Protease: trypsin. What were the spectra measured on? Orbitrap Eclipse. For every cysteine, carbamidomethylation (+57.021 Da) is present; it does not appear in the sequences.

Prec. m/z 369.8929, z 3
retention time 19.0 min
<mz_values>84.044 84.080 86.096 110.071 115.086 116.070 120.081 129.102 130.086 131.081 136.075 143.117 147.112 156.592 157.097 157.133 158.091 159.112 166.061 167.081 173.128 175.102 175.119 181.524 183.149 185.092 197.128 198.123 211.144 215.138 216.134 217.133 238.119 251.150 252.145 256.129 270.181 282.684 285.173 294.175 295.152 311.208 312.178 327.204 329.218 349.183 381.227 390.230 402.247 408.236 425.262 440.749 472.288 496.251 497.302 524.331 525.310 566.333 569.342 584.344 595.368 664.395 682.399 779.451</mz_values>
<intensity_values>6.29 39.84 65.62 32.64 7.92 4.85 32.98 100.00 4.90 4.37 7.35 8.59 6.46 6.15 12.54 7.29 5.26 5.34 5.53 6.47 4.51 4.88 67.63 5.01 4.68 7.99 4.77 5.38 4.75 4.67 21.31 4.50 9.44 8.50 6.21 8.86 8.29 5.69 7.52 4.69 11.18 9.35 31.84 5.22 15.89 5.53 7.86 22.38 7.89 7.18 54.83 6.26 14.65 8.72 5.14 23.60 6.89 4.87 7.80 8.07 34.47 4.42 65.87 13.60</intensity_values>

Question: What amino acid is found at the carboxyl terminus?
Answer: That is arginine (R).

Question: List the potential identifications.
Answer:
- SKLPSAVLHR - 98%

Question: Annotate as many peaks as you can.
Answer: 175.119 -> y1, 682.399 -> y6, 86.096 -> imm L/I, 425.262 -> y3, 84.080 -> imm K-NH3, 595.368 -> y5, 110.071 -> imm H, 312.178 -> y2, 524.331 -> y4, 390.230 -> y7^2, 216.134 -> b2, 329.218 -> b3, 779.451 -> y7, 157.097 -> PS-CO internal, 295.152 -> y2-NH3, 238.119 -> PSA-H2O internal, 311.208 -> b3-H2O, 256.129 -> PSA internal, 251.150 -> LH internal, 584.344 -> b6, 185.092 -> PS internal, 381.227 -> y7-H2O^2, 408.236 -> y3-NH3, 167.081 -> PS-H2O internal, 156.592 -> y2^2, 198.123 -> b2-H2O, 158.091 -> y1-NH3, 566.333 -> b6-H2O, 211.144 -> LP internal, 183.149 -> LP-CO internal, 664.395 -> y6-H2O

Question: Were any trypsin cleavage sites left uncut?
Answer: 1 missed: after K2.

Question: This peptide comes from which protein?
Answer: Sarcalumenin/eps15 family protein (TGME49_231210, A0A125YPI0), residues 476 to 485.